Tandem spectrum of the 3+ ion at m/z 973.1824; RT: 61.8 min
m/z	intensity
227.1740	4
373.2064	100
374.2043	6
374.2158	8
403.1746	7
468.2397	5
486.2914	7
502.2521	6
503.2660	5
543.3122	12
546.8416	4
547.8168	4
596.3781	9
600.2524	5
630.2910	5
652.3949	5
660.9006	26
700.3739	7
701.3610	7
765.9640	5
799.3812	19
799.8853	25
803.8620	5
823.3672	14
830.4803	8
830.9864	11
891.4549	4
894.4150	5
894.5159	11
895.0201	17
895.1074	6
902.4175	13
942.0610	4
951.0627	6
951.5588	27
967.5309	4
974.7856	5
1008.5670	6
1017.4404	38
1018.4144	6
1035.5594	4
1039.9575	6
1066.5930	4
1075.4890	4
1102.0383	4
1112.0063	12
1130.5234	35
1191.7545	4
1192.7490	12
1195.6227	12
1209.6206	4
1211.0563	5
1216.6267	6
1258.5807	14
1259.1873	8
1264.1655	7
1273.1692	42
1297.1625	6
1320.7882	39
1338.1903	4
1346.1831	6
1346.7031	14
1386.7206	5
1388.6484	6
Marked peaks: y3+ +PEK = 373.2064, y4+ +L = 486.2914, y5+ +G = 543.3122, y8+ +DED = 902.4175, y9+ +D = 1017.4404, y10+ +L = 1130.5234, y11+ +Q = 1258.5807, y14++ +PLE = 799.3812, y24++ = 1346.1831, b2+ +LL = 227.1740, b10++ = 546.8416, b11+ +V = 1191.7545, b11++ = 596.3781, b12+ +E = 1320.7882, b12++ = 660.9006, b14++ +PL = 765.9640, b15++ +E = 830.4803, b16++ +Q = 894.5159, b17++ +L = 951.0627, b18++ +D = 1008.5670, b22++ = 1216.6267, b23++ +L = 1273.1692, b12-NH3++ = 652.3949, b17-H2O++ = 942.0610, b23-H2O++ = 1264.1655, y14++ 13C = 799.8853, b15++ 13C = 830.9864, b16++ 13C = 895.0201
Candidates, best first:
1. LLTTTPRPVIVEPLEQLDDEDGLPEK - 90%
Chemical formula: C129H213N31O45 | Precursor mass error: -2.7 ppm | Explained intensity: 66% | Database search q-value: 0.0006 | Source protein: Splicing factor, proline- and glutamine-rich (SFPQ, P23246) | Protein's organism: Homo sapiens | Neutral mass: 2916.525 Da | Termini: one end was not made by the enzyme | Stretches of unproven order: T3-I10, P13-L14, D19-D21, P24-K26

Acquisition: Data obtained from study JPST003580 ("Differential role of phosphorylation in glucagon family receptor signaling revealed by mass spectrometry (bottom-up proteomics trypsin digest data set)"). Sample from Homo sapiens. Sample details: strain: FreeStyle 293-F; material: cells; treatment: biotinylated GCGR antagonist; dose: 1 µM; time: 10 min. Protease: trypsin.